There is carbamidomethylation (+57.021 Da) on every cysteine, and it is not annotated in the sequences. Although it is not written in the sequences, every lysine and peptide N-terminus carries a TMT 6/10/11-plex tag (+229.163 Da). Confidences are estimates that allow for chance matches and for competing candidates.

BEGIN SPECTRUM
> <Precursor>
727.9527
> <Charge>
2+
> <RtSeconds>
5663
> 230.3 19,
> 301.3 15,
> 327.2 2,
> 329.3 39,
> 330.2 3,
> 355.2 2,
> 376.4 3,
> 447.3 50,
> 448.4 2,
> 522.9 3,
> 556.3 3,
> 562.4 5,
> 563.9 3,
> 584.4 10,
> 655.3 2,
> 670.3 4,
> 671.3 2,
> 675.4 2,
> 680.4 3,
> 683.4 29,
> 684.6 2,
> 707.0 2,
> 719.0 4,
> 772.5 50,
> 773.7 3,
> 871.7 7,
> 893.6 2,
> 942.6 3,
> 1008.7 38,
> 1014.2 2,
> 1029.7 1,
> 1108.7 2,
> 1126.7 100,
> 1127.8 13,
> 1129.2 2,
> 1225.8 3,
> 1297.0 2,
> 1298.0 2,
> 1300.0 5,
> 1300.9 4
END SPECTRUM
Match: VPSAVPIDAK
Confidence: 0.99
Formula: C61[13C]8H117N13[15N]2O18; Explained intensity: 86%; Taxon: Paratrimastix pyriformis
Fragment ions: {"y9": 1126.7, "y5": 772.5, "y2": 447.3, "b1": 329.3, "b8": 1008.7, "b5": 683.4, "a1": 301.3, "y9 13C": 1127.8, "b4": 584.4, "y6": 871.7, "y3": 562.4, "prec-H2O++": 719.0, "y1": 376.4, "y7": 942.6, "a4": 556.3, "y9++": 563.9, "a5": 655.3, "y9-H2O": 1108.7, "b7": 893.6, "y2 13C": 448.4, "b5 13C": 684.6, "y4": 675.4}

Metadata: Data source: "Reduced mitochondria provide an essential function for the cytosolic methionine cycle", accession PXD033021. The sample is from Paratrimastix pyriformis. The study maps the subcellular proteome of the free-living anaerobic flagellate Paratrimastix pyriformis, which has reduced mitochondria, using LOPIT. Differential centrifugation fractions were TMT-labelled, pooled into one multiplex and split into high-pH reversed-phase fractions, to assign proteins to organelles including those of one-carbon folate metabolism. Sample details: material: cells; tmt channels: differential centrifugation subcellular fractions (LOPIT). For digestion, trypsin was used. These are CID spectra acquired on Orbitrap Fusion. Fragment tolerance: 0.5 m/z.